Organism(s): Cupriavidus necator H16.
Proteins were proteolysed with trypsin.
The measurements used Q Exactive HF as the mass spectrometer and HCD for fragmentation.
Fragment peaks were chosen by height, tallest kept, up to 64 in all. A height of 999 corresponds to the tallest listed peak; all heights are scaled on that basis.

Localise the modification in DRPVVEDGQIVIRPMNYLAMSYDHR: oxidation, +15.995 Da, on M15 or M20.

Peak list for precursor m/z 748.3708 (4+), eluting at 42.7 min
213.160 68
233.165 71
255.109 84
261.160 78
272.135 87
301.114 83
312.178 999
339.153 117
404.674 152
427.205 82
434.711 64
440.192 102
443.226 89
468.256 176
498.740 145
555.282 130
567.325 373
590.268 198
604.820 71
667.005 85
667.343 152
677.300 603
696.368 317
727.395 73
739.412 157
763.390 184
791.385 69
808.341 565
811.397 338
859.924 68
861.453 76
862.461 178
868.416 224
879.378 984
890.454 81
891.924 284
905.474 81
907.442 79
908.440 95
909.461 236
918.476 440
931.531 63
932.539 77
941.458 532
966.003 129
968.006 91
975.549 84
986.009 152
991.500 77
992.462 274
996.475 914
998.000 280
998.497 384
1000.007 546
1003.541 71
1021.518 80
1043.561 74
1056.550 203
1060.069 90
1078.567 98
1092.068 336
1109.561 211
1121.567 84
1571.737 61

Fits M15, not M20: y(6) at 808.341, y(7) at 879.378 and b(17)(2+) at 1000.007. The peptide is DRPVVEDGQIVIRPM[+15.9949]NYLAMSYDHR; the site is M15.

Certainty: 99%
Peak assignments:
mz,ion
312.178,y(2)
427.205,y(3)
590.268,y(4)
677.300,y(5)
339.153,y(5)(2+)
808.341,y(6)
404.674,y(6)(2+)
879.378,y(7)
440.192,y(7)(2+)
992.462,y(8)
891.924,y(14)(2+)
941.458,y(15)(2+)
998.000,y(16)(2+)
272.135,b(2)
468.256,b(4)
567.325,b(5)
696.368,b(6)
811.397,b(7)
868.416,b(8)
434.711,b(8)(2+)
996.475,b(9)
498.740,b(9)(2+)
1109.561,b(10)
555.282,b(10)(2+)
604.820,b(11)(2+)
739.412,b(13)(2+)
861.453,b(15)(2+)
918.476,b(16)(2+)
1000.007,b(17)(2+)
667.005,b(17)(3+)
1056.550,b(18)(2+)
1092.068,b(19)(2+)
859.924,y(14)-64(2+)
909.461,y(15)-64(2+)
966.003,y(16)-64(2+)
255.109,b(2)-17
991.500,b(17)-17(2+)
213.160,int(IV)
301.114,int(DGQ)
667.343,b(17)(3+)+i
998.497,y(16)(2+)+i